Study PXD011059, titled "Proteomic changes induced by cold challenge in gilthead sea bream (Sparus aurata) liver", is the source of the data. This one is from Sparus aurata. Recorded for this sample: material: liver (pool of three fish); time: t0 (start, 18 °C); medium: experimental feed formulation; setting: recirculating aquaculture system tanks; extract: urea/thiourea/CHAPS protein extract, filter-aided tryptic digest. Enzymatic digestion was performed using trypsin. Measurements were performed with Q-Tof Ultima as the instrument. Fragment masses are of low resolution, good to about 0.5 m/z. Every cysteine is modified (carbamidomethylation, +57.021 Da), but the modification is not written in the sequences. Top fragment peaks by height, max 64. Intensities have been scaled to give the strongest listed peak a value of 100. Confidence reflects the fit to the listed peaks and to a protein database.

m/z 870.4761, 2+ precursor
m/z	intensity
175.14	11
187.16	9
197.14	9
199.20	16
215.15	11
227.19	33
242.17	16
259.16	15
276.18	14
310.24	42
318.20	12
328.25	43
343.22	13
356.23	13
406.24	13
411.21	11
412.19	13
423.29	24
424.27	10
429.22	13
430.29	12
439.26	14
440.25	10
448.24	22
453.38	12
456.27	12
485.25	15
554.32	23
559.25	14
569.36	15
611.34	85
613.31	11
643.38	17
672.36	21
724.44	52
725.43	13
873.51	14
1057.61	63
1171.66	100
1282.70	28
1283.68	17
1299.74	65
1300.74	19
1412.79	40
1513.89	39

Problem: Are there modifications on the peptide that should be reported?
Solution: Nope.

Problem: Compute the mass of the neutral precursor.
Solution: The value is 1738.938 Da, the product of (m/z − 1.00728) and 2.

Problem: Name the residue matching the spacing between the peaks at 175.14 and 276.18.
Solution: With a residue mass of 101.05, threonine (T) matches the gap of 101.04.

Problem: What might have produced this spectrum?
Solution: LLTLQNWFLGMFTR [99%]

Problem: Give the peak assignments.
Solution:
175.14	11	y1
187.16	9	n/a
197.14	9	n/a
199.20	16	a2
215.15	11	n/a
227.19	33	b2
242.17	16	n/a
259.16	15	y2-NH3
276.18	14	y2
310.24	42	b3-H2O
318.20	12	n/a
328.25	43	b3
343.22	13	n/a
356.23	13	n/a
406.24	13	y3-NH3
411.21	11	n/a
412.19	13	n/a
423.29	24	y3
424.27	10	n/a
429.22	13	n/a
430.29	12	n/a
439.26	14	n/a
440.25	10	n/a
448.24	22	n/a
453.38	12	n/a
456.27	12	n/a
485.25	15	n/a
554.32	23	y4
559.25	14	n/a
569.36	15	b5
611.34	85	y5
613.31	11	n/a
643.38	17	n/a
672.36	21	n/a
724.44	52	y6
725.43	13	y6 M+1
873.51	14	n/a
1057.61	63	y8
1171.66	100	y9
1282.70	28	y10-NH3
1283.68	17	y10-NH3 M+1
1299.74	65	y10
1300.74	19	n/a
1412.79	40	y11
1513.89	39	y12

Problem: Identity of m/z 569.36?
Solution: m/z 569.36 corresponds to b5, i.e. the first 5 residues (LLTLQ), charge 1+.

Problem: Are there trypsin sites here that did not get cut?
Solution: None.

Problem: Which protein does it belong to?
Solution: ATP synthase subunit a (ATP6, A0A060VD80), residues 43 to 56.

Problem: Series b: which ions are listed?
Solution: b2, b3 and b5.